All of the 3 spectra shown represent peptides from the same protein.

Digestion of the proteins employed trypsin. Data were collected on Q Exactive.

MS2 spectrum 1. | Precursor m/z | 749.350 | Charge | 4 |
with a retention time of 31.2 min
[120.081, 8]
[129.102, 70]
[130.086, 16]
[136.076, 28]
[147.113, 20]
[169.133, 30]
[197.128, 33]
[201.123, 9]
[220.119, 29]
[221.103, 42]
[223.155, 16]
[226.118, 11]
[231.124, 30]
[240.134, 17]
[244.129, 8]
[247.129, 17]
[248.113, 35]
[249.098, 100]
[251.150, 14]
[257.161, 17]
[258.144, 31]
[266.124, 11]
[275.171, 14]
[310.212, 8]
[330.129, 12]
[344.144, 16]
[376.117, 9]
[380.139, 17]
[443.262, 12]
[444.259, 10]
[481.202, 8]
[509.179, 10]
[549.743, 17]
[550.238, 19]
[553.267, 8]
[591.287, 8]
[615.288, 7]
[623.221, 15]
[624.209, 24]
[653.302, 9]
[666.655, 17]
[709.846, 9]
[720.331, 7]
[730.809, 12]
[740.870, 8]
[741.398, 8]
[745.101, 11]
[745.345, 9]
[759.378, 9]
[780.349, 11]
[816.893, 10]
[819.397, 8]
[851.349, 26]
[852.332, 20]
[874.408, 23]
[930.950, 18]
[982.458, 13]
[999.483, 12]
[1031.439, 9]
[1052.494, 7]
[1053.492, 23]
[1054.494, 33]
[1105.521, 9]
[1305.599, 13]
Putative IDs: {"QHMEDLDKHIDDVIAESERSGQGEQK": "99%"}
Annotated peaks: y1-H2O 129.102; y1-NH3 130.086; y1 147.113; int. HI-CO 223.155; y4^2+ 231.124; int. DK 244.129; b2-H2O 248.113; b2-NH3 249.098; int. HI 251.150; y2-H2O 257.161; y2-NH3 258.144; b2 266.124; y2 275.171; int. DDV 330.129; int. DLD 344.144; int. MED 376.117; b3-NH3 380.139; int. HIDD 481.202; b4-NH3 509.179; y10^2+ 553.267; b10-H2O^2+ 615.288; b5-H2O 623.221; b5-NH3 624.209; y12^2+ 653.302; y18^3+ 666.655; y13^2+ 709.846; b12-NH3^2+ 730.809; precursor-NH3^4+ 745.101; precursor-NH3^4+ M+1 745.345; y14^2+ 759.378; b13-NH3^2+ 780.349; y15^2+ 816.893; y16^2+ 874.408; y17^2+ 930.950; y18^2+ 999.483; y10 1105.521; y12 1305.599

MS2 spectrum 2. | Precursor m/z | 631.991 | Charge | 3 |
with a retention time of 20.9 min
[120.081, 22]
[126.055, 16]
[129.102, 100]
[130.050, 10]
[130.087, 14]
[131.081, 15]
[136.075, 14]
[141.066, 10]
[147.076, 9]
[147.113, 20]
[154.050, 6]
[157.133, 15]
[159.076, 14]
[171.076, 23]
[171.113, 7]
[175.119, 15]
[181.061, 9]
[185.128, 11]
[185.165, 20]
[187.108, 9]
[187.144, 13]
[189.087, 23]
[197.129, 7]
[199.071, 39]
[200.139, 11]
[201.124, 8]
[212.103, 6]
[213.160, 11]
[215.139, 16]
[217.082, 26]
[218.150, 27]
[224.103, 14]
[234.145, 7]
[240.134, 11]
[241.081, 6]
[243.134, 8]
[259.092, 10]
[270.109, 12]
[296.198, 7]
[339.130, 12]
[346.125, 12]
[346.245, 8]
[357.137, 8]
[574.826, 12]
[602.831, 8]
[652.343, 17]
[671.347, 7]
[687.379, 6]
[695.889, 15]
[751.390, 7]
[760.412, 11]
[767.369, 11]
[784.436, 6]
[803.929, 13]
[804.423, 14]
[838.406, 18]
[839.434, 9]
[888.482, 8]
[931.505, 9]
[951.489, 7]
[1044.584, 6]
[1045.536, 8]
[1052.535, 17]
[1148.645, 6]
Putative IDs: {"ESASEELFIRQEEKAK": "99%"}
Annotated peaks: imm. F 120.081; y1-H2O 129.102; y1-NH3 130.087; y1 147.113; a2 189.087; b2-H2O 199.071; y2-H2O 200.139; y2-NH3 201.124; b2 217.082; y2 218.150; b3-H2O 270.109; int. SEE 346.125; y3 346.245; b4-H2O 357.137; y9^2+ 574.826; y11-NH3^2+ 687.379; y11^2+ 695.889; y12^2+ 760.412; y13^2+ 803.929; y13^2+ M+1 804.423; y7 888.482; y9 1148.645

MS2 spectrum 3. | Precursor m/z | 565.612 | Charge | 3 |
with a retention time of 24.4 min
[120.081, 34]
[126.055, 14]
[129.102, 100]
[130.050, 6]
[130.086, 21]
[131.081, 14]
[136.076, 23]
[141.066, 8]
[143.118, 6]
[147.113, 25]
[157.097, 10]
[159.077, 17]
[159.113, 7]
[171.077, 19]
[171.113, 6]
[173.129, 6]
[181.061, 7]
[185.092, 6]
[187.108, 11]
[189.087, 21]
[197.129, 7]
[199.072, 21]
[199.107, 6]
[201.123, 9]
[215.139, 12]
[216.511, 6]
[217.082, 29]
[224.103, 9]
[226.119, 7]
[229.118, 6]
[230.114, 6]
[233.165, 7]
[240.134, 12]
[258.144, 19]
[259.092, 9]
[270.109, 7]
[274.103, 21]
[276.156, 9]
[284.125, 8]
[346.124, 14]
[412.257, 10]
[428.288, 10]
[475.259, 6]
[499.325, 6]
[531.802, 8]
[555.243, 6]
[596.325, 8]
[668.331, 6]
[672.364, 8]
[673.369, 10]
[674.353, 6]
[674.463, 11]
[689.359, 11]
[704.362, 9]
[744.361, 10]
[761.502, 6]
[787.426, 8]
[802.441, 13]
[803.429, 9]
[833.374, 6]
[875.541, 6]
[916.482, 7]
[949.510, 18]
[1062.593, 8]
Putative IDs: {"ESASEELFIRQEEK": "99%"}
Annotated peaks: imm. F 120.081; y1-H2O 129.102; y1-NH3 130.086; y1 147.113; a2 189.087; b2-H2O 199.072; b2 217.082; y2-H2O 258.144; b3-H2O 270.109; y2 276.156; int. SEE 346.124; y7^2+ 475.259; y8^2+ 531.802; y9^2+ 596.325; y5 689.359; y11^2+ 704.362; y6 802.441; y7 949.510; y8 1062.593

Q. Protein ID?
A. ATPase inhibitor, mitochondrial (AA0117_g9339, A0A177D7J9, Alternaria alternata).

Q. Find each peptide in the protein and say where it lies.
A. ESASEELFIRQEEK (51-64), ESASEELFIRQEEKAK (51-66), QHMEDLDKHIDDVIAESERSGQGEQK (79-104).

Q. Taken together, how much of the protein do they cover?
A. That is 42 of 104 residues, so 40%.